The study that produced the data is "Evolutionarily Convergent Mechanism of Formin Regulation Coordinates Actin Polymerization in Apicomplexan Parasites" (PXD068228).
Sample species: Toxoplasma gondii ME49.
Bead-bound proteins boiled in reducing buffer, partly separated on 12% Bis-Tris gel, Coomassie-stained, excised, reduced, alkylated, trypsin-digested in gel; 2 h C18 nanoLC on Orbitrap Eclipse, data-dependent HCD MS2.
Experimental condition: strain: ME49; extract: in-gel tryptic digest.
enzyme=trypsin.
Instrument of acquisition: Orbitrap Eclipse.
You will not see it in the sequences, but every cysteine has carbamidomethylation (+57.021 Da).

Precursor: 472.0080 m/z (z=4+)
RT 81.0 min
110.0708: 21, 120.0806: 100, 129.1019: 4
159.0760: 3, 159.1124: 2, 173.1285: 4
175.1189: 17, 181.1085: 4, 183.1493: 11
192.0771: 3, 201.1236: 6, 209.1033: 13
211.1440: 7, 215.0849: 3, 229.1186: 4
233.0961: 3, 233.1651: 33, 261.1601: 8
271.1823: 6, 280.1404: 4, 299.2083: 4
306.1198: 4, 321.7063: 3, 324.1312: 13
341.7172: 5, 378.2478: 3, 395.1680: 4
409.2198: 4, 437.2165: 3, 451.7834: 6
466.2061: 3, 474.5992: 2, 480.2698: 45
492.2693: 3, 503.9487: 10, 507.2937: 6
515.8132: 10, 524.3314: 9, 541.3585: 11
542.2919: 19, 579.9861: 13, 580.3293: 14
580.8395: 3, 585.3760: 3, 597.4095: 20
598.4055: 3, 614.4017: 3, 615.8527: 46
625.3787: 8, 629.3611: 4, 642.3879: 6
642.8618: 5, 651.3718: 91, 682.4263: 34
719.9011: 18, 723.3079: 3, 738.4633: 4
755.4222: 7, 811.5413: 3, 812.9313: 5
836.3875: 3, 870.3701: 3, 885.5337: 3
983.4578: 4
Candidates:
  FLDAHAAEQFLTPLRR 99%
Molecular formula: C86H133N25O23
Calculated monoisotopic mass: 1884.0006 Da
Intensity explained: 81%
Backbone bonds with an ion: 13 of 15
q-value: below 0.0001
Species: Toxoplasma gondii
Neutral mass: 1884.003 Da
Residues whose order the peaks leave open: P13-R15
What each peak is: 175.1189 = y1, 541.3585 = y4, 271.1823 = y4++, 321.7063 = y5++, 378.2478 = y6++, 451.7834 = y7++, 515.8132 = y8++, 580.3293 = y9++, 615.8527 = y10++, 651.3718 = y11++, 719.9011 = y12++, 480.2698 = y12+++, 755.4222 = y13++, 503.9487 = y13+++, 812.9313 = y14++, 542.2919 = y14+++, 579.9861 = y15+++, 261.1601 = b2, 983.4578 = b9, 524.3314 = y4-NH3, 625.3787 = y5-NH3, 738.4633 = y6-NH3, 885.5337 = y7-NH3, 642.8618 = y11-NH3++, 233.1651 = a2, 181.1085 = internal AH-CO, 183.1493 = internal PL-CO, 201.1236 = internal LD-CO, 209.1033 = internal AH, 211.1440 = internal PL, 229.1186 = internal LD, 280.1404 = internal AHA, 324.1312 = internal DAH, 395.1680 = internal DAHA, 437.2165 = internal LDAH, 110.0708 = immonium H, 120.0806 = immonium F